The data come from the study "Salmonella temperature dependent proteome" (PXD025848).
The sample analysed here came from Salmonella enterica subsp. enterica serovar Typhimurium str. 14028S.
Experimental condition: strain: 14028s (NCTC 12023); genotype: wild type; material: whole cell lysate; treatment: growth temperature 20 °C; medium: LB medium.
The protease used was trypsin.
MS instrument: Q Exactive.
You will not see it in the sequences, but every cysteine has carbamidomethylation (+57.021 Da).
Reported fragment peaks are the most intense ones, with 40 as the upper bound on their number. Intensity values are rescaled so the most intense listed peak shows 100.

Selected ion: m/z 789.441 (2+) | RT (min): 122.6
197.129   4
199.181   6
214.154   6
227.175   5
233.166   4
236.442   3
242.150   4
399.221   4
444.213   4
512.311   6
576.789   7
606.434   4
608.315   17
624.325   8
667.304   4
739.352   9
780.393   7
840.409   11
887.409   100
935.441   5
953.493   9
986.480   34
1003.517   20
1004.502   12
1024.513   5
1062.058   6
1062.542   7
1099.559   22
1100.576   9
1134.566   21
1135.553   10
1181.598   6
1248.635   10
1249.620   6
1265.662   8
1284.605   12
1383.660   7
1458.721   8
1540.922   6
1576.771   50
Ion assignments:
* 608.315 = y7
* 739.352 = y8 +M
* 840.409 = y9 +T
* 953.493 = y10 +L
* 1181.598 = y12 +DI
* 227.175 = b2 +LI
* 512.311 = b5 +GID
* 199.181 = a2
Sequence: LIGIDILTMPGVAGHA
Certainty: 0.90
Mods: none
Intensity explained: 14%
Backbone bonds with an ion: 7 of 15
Observed mass: 1576.867 Da
Order not fixed by the main ion series: G3-I4, P10-A16